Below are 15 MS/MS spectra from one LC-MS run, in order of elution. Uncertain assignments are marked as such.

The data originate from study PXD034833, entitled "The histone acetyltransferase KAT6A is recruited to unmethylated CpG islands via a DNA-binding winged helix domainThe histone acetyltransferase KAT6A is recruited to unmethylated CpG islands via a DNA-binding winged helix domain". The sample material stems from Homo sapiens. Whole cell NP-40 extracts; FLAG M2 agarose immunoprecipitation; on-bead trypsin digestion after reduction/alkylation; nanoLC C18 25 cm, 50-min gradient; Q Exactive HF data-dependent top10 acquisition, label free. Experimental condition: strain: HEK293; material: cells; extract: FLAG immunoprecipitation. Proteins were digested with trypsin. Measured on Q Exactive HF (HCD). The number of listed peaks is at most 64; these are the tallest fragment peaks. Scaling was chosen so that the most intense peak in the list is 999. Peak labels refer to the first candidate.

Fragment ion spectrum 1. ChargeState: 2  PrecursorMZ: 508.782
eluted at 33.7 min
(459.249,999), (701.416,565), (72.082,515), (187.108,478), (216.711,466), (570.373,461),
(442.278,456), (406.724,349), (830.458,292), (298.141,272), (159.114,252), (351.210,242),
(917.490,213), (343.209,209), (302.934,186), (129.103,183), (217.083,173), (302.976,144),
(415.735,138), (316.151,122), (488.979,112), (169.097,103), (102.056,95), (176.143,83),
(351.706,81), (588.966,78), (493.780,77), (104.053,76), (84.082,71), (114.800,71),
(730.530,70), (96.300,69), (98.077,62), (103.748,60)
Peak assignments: y3 +RPA (343.21); y4 +V (442.28); y5 +K (570.37); y6 +M (701.42); y6++ (351.21); y8 +SE (917.49); y8++ (459.25); b2 +VS (187.11); b3 +E (316.15); b7 (830.46); b7++ (415.74); b2-H2O (169.10); b3-H2O (298.14); b7-H2O++ (406.72); a2 (159.11); internal SE (217.08); imm. V (72.08); imm. K-NH3 (84.08); imm. E (102.06); imm. M (104.05)
Leading candidate: VSEMKVRPA
P(correct): 0.99

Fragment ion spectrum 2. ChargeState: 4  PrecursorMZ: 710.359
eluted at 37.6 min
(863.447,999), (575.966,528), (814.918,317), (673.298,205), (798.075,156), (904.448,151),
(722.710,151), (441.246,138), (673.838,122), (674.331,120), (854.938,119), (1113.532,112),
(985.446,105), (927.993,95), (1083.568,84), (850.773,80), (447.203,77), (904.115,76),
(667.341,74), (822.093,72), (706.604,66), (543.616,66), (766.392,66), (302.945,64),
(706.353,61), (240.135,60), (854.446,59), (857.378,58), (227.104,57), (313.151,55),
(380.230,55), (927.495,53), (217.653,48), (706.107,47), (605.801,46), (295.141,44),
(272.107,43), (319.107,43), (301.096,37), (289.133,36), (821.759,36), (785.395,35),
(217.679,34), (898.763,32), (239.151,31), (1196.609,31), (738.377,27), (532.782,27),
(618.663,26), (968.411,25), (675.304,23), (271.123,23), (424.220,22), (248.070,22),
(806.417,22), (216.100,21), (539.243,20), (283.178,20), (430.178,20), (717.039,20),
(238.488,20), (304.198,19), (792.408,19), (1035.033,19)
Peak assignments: y11++ (673.84); y13++ +GK (766.39); y14++ +P (814.92); y14+++ (543.62); y15++ +P (863.45); y15+++ (575.97); y16++ +K (927.50); y16+++ (618.66); y18++ +SQ (1035.03); y19++ +P (1083.57); y19+++ (722.71); y21++ +PE (1196.61); y21+++ (798.08); y22+++ +A (821.76); y23+++ +S (850.77); y24+++ +C(+57.02) (904.12); b2 +KC(+57.02) (289.13); b4 +SA (447.20); b6 +PE (673.30); b8 +PS (857.38); b9 +Q (985.45); b10 +K (1113.53); b11++ +P (605.80); y14-NH3++ (806.42); y15-H2O++ (854.45); y15-NH3++ (854.94); b2-H2O (271.12); b2-NH3 (272.11); b4-NH3 (430.18); b9-NH3 (968.41); b13-NH3++ (674.33); b14-NH3++ (738.38); parent-NH3++++ (706.11); internal SQ (216.10); internal PE (227.10); internal C(+57.02)S (248.07); internal PGK (283.18); internal PSQ-H2O (295.14); internal C(+57.02)SA-H2O (301.10); internal PSQ (313.15); internal C(+57.02)SA (319.11); internal KPPG (380.23); internal PSQK (441.25); internal PEPSQ (539.24); internal PEPSQK (667.34); parent-NH3++++ isotope (706.35); parent-NH3++++ 2nd isotope (706.60); y22+++ isotope (822.09); y24+++ isotope (904.45); y16++ isotope (927.99)
Leading candidate: KC(+57.02)SAPEPSQKPPGKPC(+57.02)PGLAYEQRR
P(correct): 0.99

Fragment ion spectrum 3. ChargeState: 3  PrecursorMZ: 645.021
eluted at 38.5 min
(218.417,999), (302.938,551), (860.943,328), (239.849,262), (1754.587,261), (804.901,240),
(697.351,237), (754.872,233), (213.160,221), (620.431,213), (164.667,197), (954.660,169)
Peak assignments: y11++ (697.35); y12++ +D (754.87); y14++ +LV (860.94); b2 +IV (213.16)
Leading candidate: IVLVDNKC(+57.02)KC(+57.02)ARITSR
P(correct): 0.60
Other candidates: anything else (0.40)

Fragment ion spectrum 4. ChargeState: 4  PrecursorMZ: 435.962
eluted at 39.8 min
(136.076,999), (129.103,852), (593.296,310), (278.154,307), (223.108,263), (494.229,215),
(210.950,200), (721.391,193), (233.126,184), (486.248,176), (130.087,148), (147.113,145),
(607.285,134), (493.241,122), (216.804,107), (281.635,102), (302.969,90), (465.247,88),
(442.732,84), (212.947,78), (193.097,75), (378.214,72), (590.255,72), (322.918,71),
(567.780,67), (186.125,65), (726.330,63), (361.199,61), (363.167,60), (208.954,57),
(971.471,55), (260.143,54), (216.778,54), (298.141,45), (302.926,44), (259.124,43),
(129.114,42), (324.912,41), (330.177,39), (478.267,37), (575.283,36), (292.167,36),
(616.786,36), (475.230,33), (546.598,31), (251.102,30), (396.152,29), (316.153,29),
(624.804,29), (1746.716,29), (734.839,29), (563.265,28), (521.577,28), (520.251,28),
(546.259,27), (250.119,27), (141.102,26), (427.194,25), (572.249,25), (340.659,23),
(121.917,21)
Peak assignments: y1 +K (147.11); y2 +M (278.15); y4 +SE (494.23); y5 +V (593.30); y6 +K (721.39); y6++ (361.20); y7++ +Y (442.73); y8++ +S (486.25); y9++ +Y (567.78); y10++ +N (624.80); y12++ +GY (734.84); b4 (330.18); b5 +Y (493.24); b6 +N (607.29); y1-H2O (129.10); y1-NH3 (130.09); y2-H2O (260.14); y5-H2O (575.28); y12-NH3++ (726.33); b5-H2O (475.23); b6-NH3 (590.26); a5 (465.25); internal GK (186.13); internal YS-CO (223.11); internal YS (251.10); internal YK (292.17); internal VSE-H2O (298.14); internal VSE (316.15); internal SYKV (478.27); imm. Y (136.08)
Leading candidate: SGKGYNYSYKVSEMK
P(correct): 0.99

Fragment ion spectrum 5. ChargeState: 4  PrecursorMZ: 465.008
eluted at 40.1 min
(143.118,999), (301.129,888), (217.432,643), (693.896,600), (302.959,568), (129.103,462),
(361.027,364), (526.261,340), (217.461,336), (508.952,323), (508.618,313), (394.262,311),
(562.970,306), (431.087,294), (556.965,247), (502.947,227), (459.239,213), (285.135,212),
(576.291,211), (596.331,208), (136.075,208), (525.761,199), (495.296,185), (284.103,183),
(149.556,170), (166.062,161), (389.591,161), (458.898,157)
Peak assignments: no assignments
Leading candidate: unknown

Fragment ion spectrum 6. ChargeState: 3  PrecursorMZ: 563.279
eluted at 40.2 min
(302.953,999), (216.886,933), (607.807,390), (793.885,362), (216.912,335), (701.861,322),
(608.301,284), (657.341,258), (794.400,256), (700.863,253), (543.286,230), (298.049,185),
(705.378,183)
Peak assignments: y8++ (543.29); y9++ +E (607.81); y10++ +V (657.34); y11++ +S (700.86); y13++ +GE (793.89)
Leading candidate: TGESVEFVC(+57.02)KRGYR
P(correct): 0.90

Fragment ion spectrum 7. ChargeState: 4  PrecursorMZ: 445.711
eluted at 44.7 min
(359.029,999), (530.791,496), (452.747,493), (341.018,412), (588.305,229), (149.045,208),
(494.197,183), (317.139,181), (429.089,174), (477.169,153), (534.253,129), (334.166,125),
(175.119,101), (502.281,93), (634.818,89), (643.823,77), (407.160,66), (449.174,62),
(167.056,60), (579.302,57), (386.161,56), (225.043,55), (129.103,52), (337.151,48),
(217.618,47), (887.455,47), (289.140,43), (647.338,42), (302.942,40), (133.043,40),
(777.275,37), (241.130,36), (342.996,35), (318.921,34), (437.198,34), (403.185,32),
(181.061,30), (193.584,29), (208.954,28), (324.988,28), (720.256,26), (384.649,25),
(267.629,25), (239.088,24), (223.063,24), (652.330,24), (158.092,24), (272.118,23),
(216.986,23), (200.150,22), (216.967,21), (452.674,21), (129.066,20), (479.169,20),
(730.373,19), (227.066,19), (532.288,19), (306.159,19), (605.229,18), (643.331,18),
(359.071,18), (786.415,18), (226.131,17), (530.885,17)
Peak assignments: y1 +R (175.12); y2 +M (306.16); y3 +M (437.20); y4 +P (534.25); y4++ (267.63); y5 +L (647.34); y7++ +TR (452.75); y8++ +V (502.28); y9++ +G (530.79); y10++ +D (588.31); y11++ +Q (652.33); b2 +RC(+57.02) (317.14); b3 +C(+57.02) (477.17); b3++ (239.09); b4 +Q (605.23); b5 +D (720.26); b6 +G (777.28); y1-NH3 (158.09); y6-NH3 (786.42); y7-NH3 (887.46); y10-H2O++ (579.30); y11-H2O++ (643.33); y11-NH3++ (643.82); a2 (289.14); a3 (449.17); imm. C(cam) (133.04)
Leading candidate: RC(+57.02)C(+57.02)QDGVTRLPMMR
P(correct): 0.99

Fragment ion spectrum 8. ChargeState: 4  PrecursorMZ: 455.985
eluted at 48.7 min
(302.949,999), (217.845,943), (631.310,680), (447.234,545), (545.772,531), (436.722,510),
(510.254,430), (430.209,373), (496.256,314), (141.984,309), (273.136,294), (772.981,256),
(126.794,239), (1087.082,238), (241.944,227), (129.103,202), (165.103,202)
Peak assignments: y3 +NWK (447.23); b8++ (436.72); b9++ +F (510.25); b10++ +A (545.77); b12++ +NG (631.31); y1-H2O (129.10); y3-NH3 (430.21)
Leading candidate: YLRGTHGSFANGINWK
P(correct): 0.90

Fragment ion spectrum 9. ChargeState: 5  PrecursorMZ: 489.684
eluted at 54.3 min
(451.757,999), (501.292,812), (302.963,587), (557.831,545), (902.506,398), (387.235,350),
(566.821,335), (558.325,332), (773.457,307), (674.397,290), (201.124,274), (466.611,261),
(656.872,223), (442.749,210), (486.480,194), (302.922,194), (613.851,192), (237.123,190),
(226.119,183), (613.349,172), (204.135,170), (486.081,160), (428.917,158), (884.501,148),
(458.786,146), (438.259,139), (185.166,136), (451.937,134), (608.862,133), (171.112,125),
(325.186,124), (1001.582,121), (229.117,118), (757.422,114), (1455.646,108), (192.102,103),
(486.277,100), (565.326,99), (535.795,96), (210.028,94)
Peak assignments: y2 +GK (204.14); y6 (674.40); y7 +V (773.46); y7++ (387.24); y8 +E (902.51); y8++ (451.76); y9 +V (1001.58); y9++ (501.29); y10++ +L (557.83); y12+++ +PT (438.26); b10++ (566.82); y8-H2O (884.50); y8-H2O++ (442.75); a2 (237.12); parent-H2O^5 (486.08); parent-NH3^5 (486.28); internal LG (171.11); internal VE-CO (201.12); internal PQ (226.12); internal VE (229.12); internal VPQ (325.19); parent-NH3^5 isotope (486.48)
Leading candidate: YTKKVPQVSTPTLVEVSRNLGK
P(correct): 0.90

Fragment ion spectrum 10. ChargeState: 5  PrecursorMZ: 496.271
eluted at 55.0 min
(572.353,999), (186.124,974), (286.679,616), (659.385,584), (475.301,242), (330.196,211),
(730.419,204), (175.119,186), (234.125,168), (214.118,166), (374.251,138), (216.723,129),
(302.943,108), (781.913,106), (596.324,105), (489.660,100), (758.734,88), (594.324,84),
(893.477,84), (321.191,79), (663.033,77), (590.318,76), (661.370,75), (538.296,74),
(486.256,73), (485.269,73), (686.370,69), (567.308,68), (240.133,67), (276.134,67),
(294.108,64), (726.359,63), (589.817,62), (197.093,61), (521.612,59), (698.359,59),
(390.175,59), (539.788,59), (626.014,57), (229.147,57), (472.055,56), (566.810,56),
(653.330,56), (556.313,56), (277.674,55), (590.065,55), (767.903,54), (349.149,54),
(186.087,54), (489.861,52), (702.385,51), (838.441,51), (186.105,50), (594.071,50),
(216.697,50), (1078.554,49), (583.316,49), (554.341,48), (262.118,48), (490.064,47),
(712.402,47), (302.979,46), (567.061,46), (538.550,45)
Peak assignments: y1 +R (175.12); y3 +AK (374.25); y4 +T (475.30); y5 +P (572.35); y5++ (286.68); y6 +S (659.39); y6++ (330.20); y7 +A (730.42); y8 +Y (893.48); y10 +GQ (1078.55); y10++ (539.79); y11++ +L (596.32); y14++ +NEK (781.91); y14+++ (521.61); b2 +NV (214.12); b15+++ (583.32); y4-H2O++ (229.15); y5-H2O (554.34); y5-H2O++ (277.67); y6-H2O++ (321.19); y7-H2O (712.40); b2-NH3 (197.09); a2 (186.12); internal GQ (186.09); internal NF-CO (234.13); internal NF (262.12); internal FQ (276.13); internal GQY (349.15); internal NFQ (390.18); internal INEK (485.27)
Leading candidate: NVNFQKAINEKLGQYASPTAKR
P(correct): 0.99

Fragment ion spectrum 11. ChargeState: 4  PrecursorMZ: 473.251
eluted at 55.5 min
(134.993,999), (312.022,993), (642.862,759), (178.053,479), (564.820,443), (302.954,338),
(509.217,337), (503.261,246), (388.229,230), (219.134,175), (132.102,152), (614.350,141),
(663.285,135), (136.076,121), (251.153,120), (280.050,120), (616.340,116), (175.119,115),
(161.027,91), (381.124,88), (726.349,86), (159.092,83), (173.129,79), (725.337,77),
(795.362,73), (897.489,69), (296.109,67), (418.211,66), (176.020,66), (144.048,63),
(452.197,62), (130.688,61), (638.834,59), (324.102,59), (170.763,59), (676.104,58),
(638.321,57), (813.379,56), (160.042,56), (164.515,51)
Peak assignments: y1 +R (175.12); y3 +NV (388.23); y4 +D (503.26); y5 +L (616.34); y9++ (564.82); y10++ +V (614.35); y11++ +G (642.86); b3 +KC(+57.02)Y (452.20); b4 +G (509.22); b6 +PG (663.29); y7-H2O (897.49); internal C(+57.02)YG (381.12); imm. Y (136.08); imm. W (159.09)
Leading candidate: KC(+57.02)YGPGVGRIWLDNVR
P(correct): 0.99

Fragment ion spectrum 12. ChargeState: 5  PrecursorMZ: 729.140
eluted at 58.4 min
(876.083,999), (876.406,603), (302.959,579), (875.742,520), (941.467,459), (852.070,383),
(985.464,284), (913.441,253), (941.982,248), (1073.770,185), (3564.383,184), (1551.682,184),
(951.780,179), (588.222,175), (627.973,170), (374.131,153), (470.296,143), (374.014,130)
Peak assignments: no assignments
Leading candidate: no reliable match

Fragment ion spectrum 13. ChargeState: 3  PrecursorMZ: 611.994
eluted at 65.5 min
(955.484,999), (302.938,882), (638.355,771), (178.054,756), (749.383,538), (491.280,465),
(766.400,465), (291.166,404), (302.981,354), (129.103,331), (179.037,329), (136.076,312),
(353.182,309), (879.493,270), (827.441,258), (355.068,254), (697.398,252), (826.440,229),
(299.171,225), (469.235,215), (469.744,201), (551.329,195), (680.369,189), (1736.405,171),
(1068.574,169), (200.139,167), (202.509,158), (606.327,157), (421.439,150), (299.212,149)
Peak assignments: y3 +GSK (291.17); y5 +SL (491.28); y6 +F (638.36); y7 +Q (766.40); y8 +L (879.49); b6 (697.40); b7 +E (826.44); b8 +E (955.48); b9 +L (1068.57); y1-H2O (129.10); y7-NH3 (749.38); b5-NH3 (551.33); b6-NH3 (680.37); b8-H2O++ (469.24)
Leading candidate: QIRGLEEELQFSLGSK
P(correct): 0.90

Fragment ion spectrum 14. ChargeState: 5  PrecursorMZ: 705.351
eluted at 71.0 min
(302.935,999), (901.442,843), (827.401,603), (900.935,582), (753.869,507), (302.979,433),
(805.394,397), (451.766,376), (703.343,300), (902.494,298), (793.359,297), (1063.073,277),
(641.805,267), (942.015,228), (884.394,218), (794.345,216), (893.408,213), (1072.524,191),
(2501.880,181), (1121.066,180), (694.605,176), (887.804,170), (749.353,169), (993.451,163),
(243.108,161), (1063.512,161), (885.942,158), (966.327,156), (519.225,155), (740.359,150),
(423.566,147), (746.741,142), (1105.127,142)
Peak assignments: y7++ (451.77); y12++ (703.34); y13++ +T (753.87); y14++ +F (827.40); y15++ +F (900.94); y19++ (1121.07); b12++ (641.81); b15++ +VDL (805.39); y15++ isotope (901.44)
Leading candidate: QRPPDLDTSSNAVDLLFFTDESGDSRGWKLR
P(correct): 0.60
Other candidates: anything else (0.40)

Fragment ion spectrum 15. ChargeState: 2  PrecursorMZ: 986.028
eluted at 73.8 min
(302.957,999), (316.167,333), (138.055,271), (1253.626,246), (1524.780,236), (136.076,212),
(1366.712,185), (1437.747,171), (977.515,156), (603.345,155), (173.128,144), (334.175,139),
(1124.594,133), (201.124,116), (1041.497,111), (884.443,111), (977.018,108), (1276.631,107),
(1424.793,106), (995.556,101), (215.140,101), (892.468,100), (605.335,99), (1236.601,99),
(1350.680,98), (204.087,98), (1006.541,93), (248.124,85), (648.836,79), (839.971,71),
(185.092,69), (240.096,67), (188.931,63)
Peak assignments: y2 +TQ (248.12); y5 +KLN (603.35); y8 +YTK (995.56); y9 +E (1124.59); y10 +E (1253.63); y11 +L (1366.71); y12 +A (1437.75); y13 +S (1524.78); b3 +VSF (334.18); b6 +LSA (605.34); y10-NH3 (1236.60); b3-H2O (316.17); b12-H2O (1350.68); parent-H2O++ (977.02); parent-NH3++ (977.52); internal LS-CO (173.13); internal LS (201.12); imm. Y (136.08)
Leading candidate: VSFLSALEEYTKKLNTQ
P(correct): 0.99